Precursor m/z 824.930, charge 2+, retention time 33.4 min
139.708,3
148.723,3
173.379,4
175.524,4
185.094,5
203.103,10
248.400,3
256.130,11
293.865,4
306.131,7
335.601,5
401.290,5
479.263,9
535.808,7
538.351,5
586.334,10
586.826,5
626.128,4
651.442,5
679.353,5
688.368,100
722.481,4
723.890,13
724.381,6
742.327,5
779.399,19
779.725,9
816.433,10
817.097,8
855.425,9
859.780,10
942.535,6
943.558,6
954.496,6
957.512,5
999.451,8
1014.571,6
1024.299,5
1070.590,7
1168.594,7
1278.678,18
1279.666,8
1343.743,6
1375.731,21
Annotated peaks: y(3) +TGE = 306.131, y(8) = 855.425, y(9) +V = 954.496, y(12) +PNL = 1278.678, y(13) +P = 1375.731, y(13)(2+) = 688.368, y(14)(2+) +A = 723.890, b(2) +TT = 203.103, b(13) = 1343.743, b(2)-H2O = 185.094, b(3)-H2O = 256.130, precursor-NH3(2+) = 816.433
Best hit: TTAPPNLVLGHEITGE (90%)
Calculated mass: 1647.8468 Da | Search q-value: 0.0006 | Precursor neutral mass: 1647.845 Da | Residues the ladder does not order: P5-L7, L9-I13, T14-E16

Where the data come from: The specimen is from Ferrimicrobium acidiphilum DSM 19497. The sample: strain: DSM 19497; material: cells. Proteins were proteolysed with trypsin. MS2 spectra: HCD, acquired on Orbitrap Fusion.